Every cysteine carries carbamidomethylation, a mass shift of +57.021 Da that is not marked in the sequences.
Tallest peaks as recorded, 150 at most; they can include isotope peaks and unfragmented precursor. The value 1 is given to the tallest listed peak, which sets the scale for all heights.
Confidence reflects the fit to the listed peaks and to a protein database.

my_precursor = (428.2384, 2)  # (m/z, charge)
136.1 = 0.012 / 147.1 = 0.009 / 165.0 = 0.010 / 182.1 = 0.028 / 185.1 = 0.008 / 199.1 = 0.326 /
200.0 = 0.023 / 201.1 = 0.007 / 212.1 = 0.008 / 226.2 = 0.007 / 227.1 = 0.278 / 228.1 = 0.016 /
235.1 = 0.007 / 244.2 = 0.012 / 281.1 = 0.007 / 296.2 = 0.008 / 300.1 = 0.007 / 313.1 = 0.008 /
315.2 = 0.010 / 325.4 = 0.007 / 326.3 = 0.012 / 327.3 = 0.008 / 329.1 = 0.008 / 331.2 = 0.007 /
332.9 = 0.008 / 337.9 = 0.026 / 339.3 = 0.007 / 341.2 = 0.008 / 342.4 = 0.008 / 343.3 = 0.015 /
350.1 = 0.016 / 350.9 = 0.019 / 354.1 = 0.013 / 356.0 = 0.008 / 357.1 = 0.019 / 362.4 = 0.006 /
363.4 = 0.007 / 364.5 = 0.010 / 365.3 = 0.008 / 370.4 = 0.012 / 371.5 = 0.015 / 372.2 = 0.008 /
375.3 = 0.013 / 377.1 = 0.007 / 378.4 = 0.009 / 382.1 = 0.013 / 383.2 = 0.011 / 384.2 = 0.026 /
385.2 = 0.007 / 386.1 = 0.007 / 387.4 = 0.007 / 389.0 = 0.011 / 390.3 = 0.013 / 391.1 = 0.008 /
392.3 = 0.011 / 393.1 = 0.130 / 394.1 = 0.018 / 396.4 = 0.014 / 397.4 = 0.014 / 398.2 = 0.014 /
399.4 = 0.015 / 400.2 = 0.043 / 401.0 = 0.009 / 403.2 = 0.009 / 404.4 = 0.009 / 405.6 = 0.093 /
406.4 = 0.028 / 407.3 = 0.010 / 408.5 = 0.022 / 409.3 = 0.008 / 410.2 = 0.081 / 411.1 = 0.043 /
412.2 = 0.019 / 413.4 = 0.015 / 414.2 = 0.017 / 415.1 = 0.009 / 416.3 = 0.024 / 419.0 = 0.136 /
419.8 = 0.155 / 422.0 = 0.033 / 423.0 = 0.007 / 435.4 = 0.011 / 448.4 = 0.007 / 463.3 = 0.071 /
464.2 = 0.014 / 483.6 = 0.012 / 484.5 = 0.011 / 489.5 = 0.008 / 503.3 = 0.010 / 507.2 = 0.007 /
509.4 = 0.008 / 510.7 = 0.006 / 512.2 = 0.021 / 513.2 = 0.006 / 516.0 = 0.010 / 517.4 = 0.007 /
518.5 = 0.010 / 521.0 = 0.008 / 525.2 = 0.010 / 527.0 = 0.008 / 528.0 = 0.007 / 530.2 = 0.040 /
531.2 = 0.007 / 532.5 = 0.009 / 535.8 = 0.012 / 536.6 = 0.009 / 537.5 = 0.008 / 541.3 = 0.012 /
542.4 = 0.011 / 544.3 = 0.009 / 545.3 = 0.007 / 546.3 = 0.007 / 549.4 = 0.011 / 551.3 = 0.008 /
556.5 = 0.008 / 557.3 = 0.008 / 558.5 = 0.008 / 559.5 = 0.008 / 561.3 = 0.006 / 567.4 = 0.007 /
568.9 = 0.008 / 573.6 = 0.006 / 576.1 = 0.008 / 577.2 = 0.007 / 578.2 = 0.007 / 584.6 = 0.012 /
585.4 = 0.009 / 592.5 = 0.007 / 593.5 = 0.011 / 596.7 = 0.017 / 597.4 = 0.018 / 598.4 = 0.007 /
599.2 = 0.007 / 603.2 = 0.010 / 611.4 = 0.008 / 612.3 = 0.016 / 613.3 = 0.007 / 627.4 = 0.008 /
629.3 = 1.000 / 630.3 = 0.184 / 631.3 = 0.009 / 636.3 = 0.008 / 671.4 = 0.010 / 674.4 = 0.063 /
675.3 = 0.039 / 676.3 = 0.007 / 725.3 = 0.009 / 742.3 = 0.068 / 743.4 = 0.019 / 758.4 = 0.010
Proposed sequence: ILKM[+15.9949]TAY (0.35); or IIVHPNY (0.20); or LIVHNPY (0.10)
Peak labels, taking the likeliest candidate: 182.1: y1, 629.3: y5, 742.3: y6, 227.1: b2, 674.4: b6, 199.1: a2, 419.0: precursor-H2O++, 630.3: y5 isotope, 743.4: y6 isotope

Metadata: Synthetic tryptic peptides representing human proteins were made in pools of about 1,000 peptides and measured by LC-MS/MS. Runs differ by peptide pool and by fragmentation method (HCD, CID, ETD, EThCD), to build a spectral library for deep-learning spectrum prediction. Sample details: run type: standard; material: synthetic tryptic peptide pool. Data were collected with CID fragmentation on Orbitrap Fusion ETD. The fragment scans are low resolution (about ±0.5 m/z). These are synthetic peptides, not a digest.